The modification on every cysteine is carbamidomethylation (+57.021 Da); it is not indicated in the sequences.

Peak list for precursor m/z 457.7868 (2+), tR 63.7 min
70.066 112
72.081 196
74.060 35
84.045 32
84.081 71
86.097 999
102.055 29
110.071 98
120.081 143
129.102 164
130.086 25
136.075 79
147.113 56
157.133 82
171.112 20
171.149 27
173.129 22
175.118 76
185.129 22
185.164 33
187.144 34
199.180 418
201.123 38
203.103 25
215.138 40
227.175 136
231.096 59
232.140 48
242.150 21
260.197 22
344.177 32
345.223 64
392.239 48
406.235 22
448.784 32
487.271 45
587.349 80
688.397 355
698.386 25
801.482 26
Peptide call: LLTEILGR 99%
Error: -0.7 ppm
Backbone bonds with an ion: 6 of 7
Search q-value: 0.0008
Stretches of unproven order: E4-I5
Peak labels: y1 (175.118), y2 (232.140), y3 (345.223), y5 (587.349), y6 (688.397), y7 (801.482), b2 (227.175), y7-H2O^2+ (392.239), a2 (199.180), parent-H2O^2+ (448.784), int LG (171.112), int LT-CO (187.144), int TE-CO (203.103), int LT (215.138), int TE (231.096), immonium T (74.060), immonium E-H2O (84.045), immonium L/I (86.097), immonium E (102.055)

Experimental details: Organism(s): Nasonia vitripennis. Digestion enzyme: trypsin. Spectra from Q Exactive HF.